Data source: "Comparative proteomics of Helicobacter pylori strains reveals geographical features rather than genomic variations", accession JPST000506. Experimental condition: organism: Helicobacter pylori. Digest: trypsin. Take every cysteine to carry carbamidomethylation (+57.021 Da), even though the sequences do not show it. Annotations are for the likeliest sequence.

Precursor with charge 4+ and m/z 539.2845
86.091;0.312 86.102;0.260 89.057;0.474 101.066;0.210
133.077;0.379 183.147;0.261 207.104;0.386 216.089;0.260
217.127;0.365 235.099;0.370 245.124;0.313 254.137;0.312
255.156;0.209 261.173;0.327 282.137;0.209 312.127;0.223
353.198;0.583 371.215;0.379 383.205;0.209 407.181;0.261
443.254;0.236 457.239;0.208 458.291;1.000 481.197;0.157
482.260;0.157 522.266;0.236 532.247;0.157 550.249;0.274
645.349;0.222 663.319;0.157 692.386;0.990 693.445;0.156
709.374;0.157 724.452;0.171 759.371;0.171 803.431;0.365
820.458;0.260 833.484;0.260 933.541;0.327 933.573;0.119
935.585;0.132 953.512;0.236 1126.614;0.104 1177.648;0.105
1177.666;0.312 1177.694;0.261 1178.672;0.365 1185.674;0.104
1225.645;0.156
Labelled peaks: 458.29 -> y4, 532.25 -> b5-H2O, 550.25 -> b5, 692.39 -> y6, 759.37 -> b7-H2O, 803.43 -> y7-NH3, 820.46 -> y7, 933.54 -> y8, 1177.67 -> y10, 1178.67 -> y10 iso1
Possible identities:
  AYTDVLNTVPFIQYAPTIK, 0.90
Modifications: none
Precursor error: -14.8 ppm
Matched intensity: 30%
Bond coverage: 6 of 18
Neutral mass: 2153.109 Da
Order taken from the database: A1-V5, L6-V9, P10-F11, Y14-A15, P16-K19